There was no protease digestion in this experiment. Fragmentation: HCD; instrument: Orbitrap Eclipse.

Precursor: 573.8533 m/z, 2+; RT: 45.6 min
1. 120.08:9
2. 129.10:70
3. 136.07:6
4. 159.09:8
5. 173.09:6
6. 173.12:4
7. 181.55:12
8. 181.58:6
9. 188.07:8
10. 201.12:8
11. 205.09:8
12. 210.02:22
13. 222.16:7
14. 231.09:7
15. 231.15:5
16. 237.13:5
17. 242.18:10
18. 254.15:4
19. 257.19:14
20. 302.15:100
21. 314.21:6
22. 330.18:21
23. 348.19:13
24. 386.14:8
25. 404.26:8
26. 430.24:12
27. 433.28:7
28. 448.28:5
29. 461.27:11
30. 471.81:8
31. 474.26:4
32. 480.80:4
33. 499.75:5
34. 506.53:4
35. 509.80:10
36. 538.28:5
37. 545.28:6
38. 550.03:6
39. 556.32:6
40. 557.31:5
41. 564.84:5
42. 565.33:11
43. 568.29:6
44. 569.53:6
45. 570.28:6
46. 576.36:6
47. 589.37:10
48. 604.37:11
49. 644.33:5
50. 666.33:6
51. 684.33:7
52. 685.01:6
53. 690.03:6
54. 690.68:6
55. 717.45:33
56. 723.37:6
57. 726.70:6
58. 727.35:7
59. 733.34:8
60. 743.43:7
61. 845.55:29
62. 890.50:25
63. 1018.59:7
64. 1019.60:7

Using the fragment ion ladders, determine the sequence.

For the precursor at m/z 573.8533 in charge state 2+, the neutral mass is 1145.692 Da.

The y ions, taken from the C-terminus, build up from water plus a proton (19.018):
y1 205.09: +186.07 = W
y2 302.15: +97.06 = P
y3 430.24: +128.09 = K
y(n) 743.43: +313.19 = an unassigned stretch
y(n) 890.50: +147.07 = F
y(n) 1018.59: +128.09 = K
Beyond the last y ion, up to the whole peptide (MH+): 128.11 = K

b-ion ladder, read starting at the N-terminus, from a single proton (1.007):
b2 257.19: +256.18 = a gap consistent with K + K
b3 404.26: +147.07 = F
b5 604.37: +200.11 = a gap that could be L/I + S, or T + V
b6 717.45: +113.08 = L/I
b7 845.55: +128.10 = K
From the final b ion to the whole peptide (MH+ minus water): 283.14 = a gap that could be P + W

Result: KKF[gap 200.11]LKPW, incomplete where a mass is shown. Any L could be I.

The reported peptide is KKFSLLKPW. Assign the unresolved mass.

The gap of 200.11 is SL, calculated 200.116.
The whole peptide comes to 1145.696 Da, against 1145.692 measured.

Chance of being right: 0.99
Peak annotations: [(120.08, "imm(F)"), (159.09, "imm(W)"), (205.09, "y1"), (257.19, "b2"), (302.15, "y2"), (404.26, "b3"), (430.24, "y3"), (471.81, "b8++"), (474.26, "b4-NH3"), (509.80, "y8++"), (564.84, "parent-H2O++"), (565.33, "parent-NH3++"), (604.37, "b5"), (717.45, "b6"), (743.43, "y6"), (845.55, "b7"), (890.50, "y7"), (1018.59, "y8"), (1019.60, "y8 isotope")]